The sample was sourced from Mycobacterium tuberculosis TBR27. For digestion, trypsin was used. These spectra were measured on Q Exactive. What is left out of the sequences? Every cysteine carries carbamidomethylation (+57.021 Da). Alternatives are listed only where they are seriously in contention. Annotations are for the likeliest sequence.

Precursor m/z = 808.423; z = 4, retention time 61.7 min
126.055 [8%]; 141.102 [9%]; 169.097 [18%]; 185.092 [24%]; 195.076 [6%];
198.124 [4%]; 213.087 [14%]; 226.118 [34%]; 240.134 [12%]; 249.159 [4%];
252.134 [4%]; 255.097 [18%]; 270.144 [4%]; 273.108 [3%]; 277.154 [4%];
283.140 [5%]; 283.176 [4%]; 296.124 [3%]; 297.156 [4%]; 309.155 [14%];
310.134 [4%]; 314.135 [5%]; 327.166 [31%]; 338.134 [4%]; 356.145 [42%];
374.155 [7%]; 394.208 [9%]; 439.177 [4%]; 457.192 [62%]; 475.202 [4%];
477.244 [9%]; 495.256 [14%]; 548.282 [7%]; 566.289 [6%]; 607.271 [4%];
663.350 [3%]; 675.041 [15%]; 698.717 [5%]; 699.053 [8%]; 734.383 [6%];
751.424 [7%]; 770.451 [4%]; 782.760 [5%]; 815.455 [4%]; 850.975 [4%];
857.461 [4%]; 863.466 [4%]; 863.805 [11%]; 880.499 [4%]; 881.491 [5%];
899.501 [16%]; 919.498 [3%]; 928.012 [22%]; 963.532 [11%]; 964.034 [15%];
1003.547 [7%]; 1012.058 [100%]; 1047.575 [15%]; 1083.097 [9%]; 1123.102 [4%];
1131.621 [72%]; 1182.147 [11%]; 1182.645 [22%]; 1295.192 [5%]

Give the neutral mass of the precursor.
A neutral mass of 3229.663 Da follows from (m/z − 1.00728) × 4.

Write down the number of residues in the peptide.
The peptide has 31 residues.

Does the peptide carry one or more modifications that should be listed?
Yes (acetylation on the N-terminus).

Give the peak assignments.
770.451 -> y7; 751.424 -> y13^2; 815.455 -> y14^2 +Q; 850.975 -> y15^2 +A; 899.501 -> y16^2 +P; 928.012 -> y17^2 +G; 963.532 -> y18^2 +A; 1012.058 -> y19^2 +P; 675.041 -> y19^3; 1047.575 -> y20^2 +A; 698.717 -> y20^3; 1083.097 -> y21^2 +A; 1131.621 -> y22^2 +P; 1182.147 -> y23^2 +T; 863.466 -> y25^3 +PQ; 919.498 -> y27^3 +PA; 273.108 -> b2 +[+42.0106]-TE; 374.155 -> b3 +T; 475.202 -> b4 +T; 1003.547 -> y19-17^2; 1123.102 -> y22-17^2; 255.097 -> b2-18; 356.145 -> b3-18; 457.192 -> b4-18; 141.102 -> internal-PA-28; 169.097 -> internal-PA; 198.124 -> internal-PQ-28; 226.118 -> internal-PQ; 240.134 -> internal-PAA; 252.134 -> internal-TPA-18; 270.144 -> internal-TPA; 297.156 -> internal-APQ; 309.155 -> internal-PQT-18; 327.166 -> internal-PQT; 394.208 -> internal-PAPQ; 495.256 -> internal-PAPQT; 566.289 -> internal-PQTPAA; 699.053 -> y20^3 iso1; 863.805 -> y25^3 iso1; 964.034 -> y18^2 iso1; 1182.645 -> y23^2 iso1

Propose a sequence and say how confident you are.
[+42.0106]-TETTPAPQTPAAPAGPAQSFVLERPIQTVGR
Reliability: very strong, 99%

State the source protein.
Small ribosomal subunit protein uS9 (rpsI, P9WH25), residues 2 to 32.

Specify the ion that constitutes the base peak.
Identity of m/z 1012.058: y19^2 - the last 19 residues (PAGPAQSFVLERPIQTVGR), charge 2+.

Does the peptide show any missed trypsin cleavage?
The peptide contains none.

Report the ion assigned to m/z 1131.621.
m/z 1131.621 is labelled y22^2, which refers to the last 22 residues (PAAPAGPAQSFVLERPIQTVGR), charge 2+.